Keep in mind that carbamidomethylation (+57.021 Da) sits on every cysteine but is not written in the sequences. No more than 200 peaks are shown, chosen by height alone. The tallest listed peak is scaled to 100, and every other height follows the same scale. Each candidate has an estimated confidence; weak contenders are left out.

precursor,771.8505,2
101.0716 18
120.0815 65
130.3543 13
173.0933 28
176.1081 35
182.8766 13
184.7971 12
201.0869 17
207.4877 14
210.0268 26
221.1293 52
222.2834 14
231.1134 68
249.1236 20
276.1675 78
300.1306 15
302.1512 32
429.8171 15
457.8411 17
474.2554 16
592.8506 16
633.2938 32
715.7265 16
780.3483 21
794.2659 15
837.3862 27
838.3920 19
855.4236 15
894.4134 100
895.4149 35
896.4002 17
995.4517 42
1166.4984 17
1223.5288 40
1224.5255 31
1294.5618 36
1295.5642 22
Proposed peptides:
#1 FTAGGNTGGFNQDTR, probability 99%
Modified residues: none
Formula: C64H95N21O24
Theoretical neutral mass: 1541.6859 Da
Error: +0.4 ppm
Share of listed intensity explained: 75%
Bonds covered: 9 of 14
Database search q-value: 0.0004
Neutral mass: 1541.686 Da
Assignments: immonium Q (101.0716), immonium F (120.0815), int TA (173.0933), a(2) (221.1293), b(2)-H2O (231.1134), b(2) (249.1236), y(2) (276.1675), int AGGN (300.1306), b(3)-H2O (302.1512), y(5) (633.2938), y(6) (780.3483), y(7) (837.3862), y(7) isotope (838.3920), y(8) (894.4134), y(8) isotope (895.4149), y(9) (995.4517), y(11) (1166.4984), y(12) (1223.5288), y(12) isotope (1224.5255), y(13) (1294.5618), y(13) isotope (1295.5642)

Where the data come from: Organism of origin: Marchantia polymorpha. Digestion enzyme: trypsin. Instrument: Q Exactive (fragmentation by HCD).